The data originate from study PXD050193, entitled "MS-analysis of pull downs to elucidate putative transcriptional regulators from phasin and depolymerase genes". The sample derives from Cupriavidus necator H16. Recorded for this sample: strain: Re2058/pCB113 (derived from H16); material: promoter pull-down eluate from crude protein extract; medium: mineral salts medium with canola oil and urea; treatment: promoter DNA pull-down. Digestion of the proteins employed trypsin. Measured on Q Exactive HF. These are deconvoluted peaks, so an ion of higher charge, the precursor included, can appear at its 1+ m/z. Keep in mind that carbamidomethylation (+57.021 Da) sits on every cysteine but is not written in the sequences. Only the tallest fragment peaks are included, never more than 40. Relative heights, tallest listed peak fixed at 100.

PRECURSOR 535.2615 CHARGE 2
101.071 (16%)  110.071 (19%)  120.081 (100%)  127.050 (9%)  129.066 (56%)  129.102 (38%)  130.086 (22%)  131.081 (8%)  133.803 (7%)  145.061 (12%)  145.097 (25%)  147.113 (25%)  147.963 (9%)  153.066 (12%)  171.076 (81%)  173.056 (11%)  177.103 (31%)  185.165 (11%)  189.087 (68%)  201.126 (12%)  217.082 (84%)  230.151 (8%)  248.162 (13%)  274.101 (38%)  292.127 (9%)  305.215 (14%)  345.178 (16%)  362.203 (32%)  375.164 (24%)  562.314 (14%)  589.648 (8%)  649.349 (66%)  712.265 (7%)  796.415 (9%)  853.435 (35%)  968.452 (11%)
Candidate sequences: {"TDGFSSINTK": 0.99}
Modified residues: none | Chemical formula: C45H72N12O18 | Theoretical neutral mass: 1068.5088 Da | Intensity explained: 64% | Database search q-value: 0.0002 | Order taken from the database: S6-I7
Interpreted peaks: 147.113 y1 | 248.162 y2 | 362.203 y3 | 562.314 y5 | 649.349 y6 | 796.415 y7 | 853.435 y8 | 968.452 y9 | 217.082 b2 | 274.101 b3 | 129.102 y1-18 | 130.086 y1-17 | 230.151 y2-18 | 345.178 y3-17 | 189.087 a2 | 145.061 internal DG-28 | 173.056 internal DG | 292.127 internal GFS | 120.081 F immonium